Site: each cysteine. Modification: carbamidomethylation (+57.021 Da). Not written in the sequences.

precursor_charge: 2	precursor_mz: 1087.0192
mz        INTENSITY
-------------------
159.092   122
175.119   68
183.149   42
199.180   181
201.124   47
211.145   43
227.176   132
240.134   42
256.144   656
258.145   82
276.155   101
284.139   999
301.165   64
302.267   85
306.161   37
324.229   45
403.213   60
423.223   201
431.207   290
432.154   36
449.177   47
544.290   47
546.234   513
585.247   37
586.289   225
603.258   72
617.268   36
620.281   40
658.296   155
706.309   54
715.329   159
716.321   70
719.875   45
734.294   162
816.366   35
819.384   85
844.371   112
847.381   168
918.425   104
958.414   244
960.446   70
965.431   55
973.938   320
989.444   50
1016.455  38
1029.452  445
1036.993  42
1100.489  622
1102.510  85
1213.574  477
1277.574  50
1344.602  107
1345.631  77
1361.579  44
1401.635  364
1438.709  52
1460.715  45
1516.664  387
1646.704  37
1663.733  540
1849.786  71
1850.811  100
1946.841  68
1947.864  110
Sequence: LLPWFDGMLAANEEYFEK (prob. 0.99)
Calculated monoisotopic mass: 2172.0238 Da; Precursor mass error: +0.0 ppm; Intensity explained: 79%; Protein match: fructose-bisphosphate aldolase (Esi_0138_0072, D7FJY2); Position in protein: 71-88; Measured neutral mass: 2172.024 Da
Marked peaks: 276.155 -> y2 | 423.223 -> y3 | 586.289 -> y4 | 715.329 -> y5 | 844.371 -> y6 | 958.414 -> y7 | 1029.452 -> y8 | 1100.489 -> y9 | 1213.574 -> y10 | 1344.602 -> y11 | 1401.635 -> y12 | 1516.664 -> y13 | 1663.733 -> y14 | 1946.841 -> y16 | 973.938 -> y16++ | 227.176 -> b2 | 324.229 -> b3 | 258.145 -> y2-H2O | 1646.704 -> y14-NH3 | 965.431 -> y16-NH3++ | 199.180 -> a2 | 183.149 -> internal-LP-CO | 211.145 -> internal-LP | 256.144 -> internal-PW-CO | 284.139 -> internal-PW | 431.207 -> internal-PWF | 544.290 -> internal-LPWF | 546.234 -> internal-PWFD | 603.258 -> internal-PWFDG | 734.294 -> internal-PWFDGM | 159.092 -> imm(W)

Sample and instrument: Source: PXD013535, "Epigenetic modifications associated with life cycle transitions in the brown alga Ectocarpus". The specimen is from Ectocarpus siliculosus. Sample details: strain: Ec32; material: histones from isolated nuclei; extract: acid-extracted histones, SDS-PAGE gel band, protease digest. Digestion enzyme: trypsin. Instrument: Q Exactive HF-X; fragmentation: HCD.